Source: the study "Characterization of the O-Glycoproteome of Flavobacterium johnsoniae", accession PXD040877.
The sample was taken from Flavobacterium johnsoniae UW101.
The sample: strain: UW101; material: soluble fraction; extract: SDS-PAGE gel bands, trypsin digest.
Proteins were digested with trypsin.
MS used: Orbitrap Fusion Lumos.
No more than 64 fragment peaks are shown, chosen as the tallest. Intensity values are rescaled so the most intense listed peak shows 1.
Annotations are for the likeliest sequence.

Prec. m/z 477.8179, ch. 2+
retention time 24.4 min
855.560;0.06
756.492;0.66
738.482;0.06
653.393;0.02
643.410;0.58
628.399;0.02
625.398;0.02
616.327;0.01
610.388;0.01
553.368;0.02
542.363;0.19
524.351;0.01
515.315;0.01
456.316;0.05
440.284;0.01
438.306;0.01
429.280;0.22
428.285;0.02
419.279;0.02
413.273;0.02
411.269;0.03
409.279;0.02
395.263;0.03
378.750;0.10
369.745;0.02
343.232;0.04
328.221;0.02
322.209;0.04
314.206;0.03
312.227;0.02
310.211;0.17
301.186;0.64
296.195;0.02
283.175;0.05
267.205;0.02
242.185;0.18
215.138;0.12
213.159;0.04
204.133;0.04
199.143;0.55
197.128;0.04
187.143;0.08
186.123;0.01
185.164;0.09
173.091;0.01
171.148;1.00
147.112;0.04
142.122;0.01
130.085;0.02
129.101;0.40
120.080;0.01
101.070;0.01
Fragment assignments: 147.11 y1 +K | 204.13 y2 +G | 301.19 y3 +P | 429.28 y4 +K | 542.36 y5 +I | 643.41 y6 +T | 322.21 y6^2 | 756.49 y7 +I | 378.75 y7^2 | 855.56 y8 +V | 428.29 y8^2 | 199.14 b2 +VV | 312.23 b3 +I | 413.27 b4 +T | 129.10 y1-H2O | 130.09 y1-NH3 | 186.12 y2-H2O | 283.18 y3-H2O | 411.27 y4-H2O | 625.40 y6-H2O | 738.48 y7-H2O | 369.75 y7-H2O^2 | 419.28 y8-H2O^2 | 395.26 b4-H2O | 171.15 a2 | 185.16 int(VI-CO) | 187.14 int(IT-CO) | 197.13 int(IT-H2O) | 213.16 int(VI) | 215.14 int(IT) | 242.19 int(IK) | 296.20 int(VIT-H2O) | 310.21 int(ITI-H2O) | 314.21 int(VIT) | 328.22 int(ITI) | 343.23 int(TIK) | 440.28 int(TIKP) | 456.32 int(ITIK)
What it could be:
1) VVITIKPGK, 99%
Chemical formula: C45H83N11O11 | Cleavages seen: 8 of 8 | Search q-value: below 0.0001 | From protein: Pectinesterase (Fjoh_4096, A5FCH1) | Protein positions: 54-62 | Organism: Flavobacterium johnsoniae | Precursor neutral mass: 953.621 Da | Order not fixed by the main ion series: none